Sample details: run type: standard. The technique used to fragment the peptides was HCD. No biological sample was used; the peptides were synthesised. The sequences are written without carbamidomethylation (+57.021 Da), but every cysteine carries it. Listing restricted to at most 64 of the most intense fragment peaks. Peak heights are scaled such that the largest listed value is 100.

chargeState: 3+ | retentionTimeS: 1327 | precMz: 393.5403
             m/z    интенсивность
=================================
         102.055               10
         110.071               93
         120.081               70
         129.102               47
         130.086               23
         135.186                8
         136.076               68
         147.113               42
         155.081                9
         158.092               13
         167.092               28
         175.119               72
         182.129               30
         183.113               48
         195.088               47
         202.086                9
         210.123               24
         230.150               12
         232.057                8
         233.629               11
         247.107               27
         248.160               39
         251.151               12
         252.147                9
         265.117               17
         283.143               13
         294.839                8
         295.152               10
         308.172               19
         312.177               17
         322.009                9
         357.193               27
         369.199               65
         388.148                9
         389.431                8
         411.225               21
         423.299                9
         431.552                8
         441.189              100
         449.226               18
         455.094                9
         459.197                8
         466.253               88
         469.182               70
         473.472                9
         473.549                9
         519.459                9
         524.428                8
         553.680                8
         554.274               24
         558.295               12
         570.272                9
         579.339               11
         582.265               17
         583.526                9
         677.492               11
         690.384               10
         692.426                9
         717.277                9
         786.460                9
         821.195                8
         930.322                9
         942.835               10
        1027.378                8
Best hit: EYGHLLPGHR
Est. probability: 99%
Modified residues: none
Monoisotopic mass: 1177.5992 Da
Error: -0.1 ppm
Backbone bonds with an ion: 6 of 9
Assigned peaks: 102.055 a1, 110.071 Imm-H, 136.076 Imm-Y, 158.092 y1-17, 175.119 y1, 233.629 y4^2+, 265.117 a2, 295.152 y2-17, 308.172 int GHL, 312.177 y2, 369.199 y3, 449.226 y4-17, 466.253 y4, 469.182 b4-18, 579.339 y5, 582.265 b5-18, 692.426 y6